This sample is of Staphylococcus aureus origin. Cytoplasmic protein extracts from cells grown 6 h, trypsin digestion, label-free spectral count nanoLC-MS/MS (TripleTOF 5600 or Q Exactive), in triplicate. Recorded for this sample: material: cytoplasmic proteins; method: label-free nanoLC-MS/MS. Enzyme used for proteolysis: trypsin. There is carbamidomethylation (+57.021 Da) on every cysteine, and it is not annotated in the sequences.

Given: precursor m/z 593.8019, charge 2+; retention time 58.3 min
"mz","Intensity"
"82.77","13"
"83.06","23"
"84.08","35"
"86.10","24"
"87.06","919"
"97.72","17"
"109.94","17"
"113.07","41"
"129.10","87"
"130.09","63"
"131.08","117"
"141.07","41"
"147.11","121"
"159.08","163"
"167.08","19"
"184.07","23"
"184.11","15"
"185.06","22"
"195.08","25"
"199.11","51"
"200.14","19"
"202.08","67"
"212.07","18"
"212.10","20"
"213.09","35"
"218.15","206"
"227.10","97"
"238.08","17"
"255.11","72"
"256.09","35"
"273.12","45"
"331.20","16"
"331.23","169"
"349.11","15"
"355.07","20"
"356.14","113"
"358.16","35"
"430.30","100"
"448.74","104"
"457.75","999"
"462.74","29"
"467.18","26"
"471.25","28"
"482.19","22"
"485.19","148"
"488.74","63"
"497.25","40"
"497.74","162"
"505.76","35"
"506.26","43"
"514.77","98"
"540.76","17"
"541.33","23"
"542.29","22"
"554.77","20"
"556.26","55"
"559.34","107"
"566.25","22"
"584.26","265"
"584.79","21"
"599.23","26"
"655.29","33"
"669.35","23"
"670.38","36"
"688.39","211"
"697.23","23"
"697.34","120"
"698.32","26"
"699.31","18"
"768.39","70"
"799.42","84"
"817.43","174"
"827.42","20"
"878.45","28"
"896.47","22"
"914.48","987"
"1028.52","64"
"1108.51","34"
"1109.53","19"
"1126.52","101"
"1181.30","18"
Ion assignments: y1 = 147.11, y2 = 218.15, y3 = 331.23, y4 = 430.30, y5 = 559.34, y6 = 688.39, y7 = 817.43, y8 = 914.48, y8++ = 457.75, y9 = 1028.52, y9++ = 514.77, b2 = 159.08, b3 = 273.12, y1-H2O = 129.10, y1-NH3 = 130.09, y2-H2O = 200.14, y5-H2O = 541.33, y6-H2O = 670.38, y7-H2O = 799.42, y8-H2O = 896.47, y8-H2O++ = 448.74, y9-H2O++ = 505.76, y9-NH3++ = 506.26, b2-H2O = 141.07, b3-H2O = 255.11, b3-NH3 = 256.09, b5-NH3 = 482.19, a2 = 131.08, prec-H2O++ = 584.79, int SN-H2O = 184.07, int NP-CO = 184.11, int PE-CO = 199.11, int SN = 202.08, int NP = 212.10, int PE = 227.10, int PEE = 356.14, int EEV = 358.16, int EEVI = 471.25, int PEEE = 485.19, int PEEEV = 584.26, int PEEEVI = 697.34, immonium K-NH3 = 84.08, immonium L/I = 86.10, immonium N = 87.06
Interpretation: ASNPEEEVIAK (0.99)
Elemental formula: C50H83N13O20
Matched intensity: 84%
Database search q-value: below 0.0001
Stretches of unproven order: A1-S2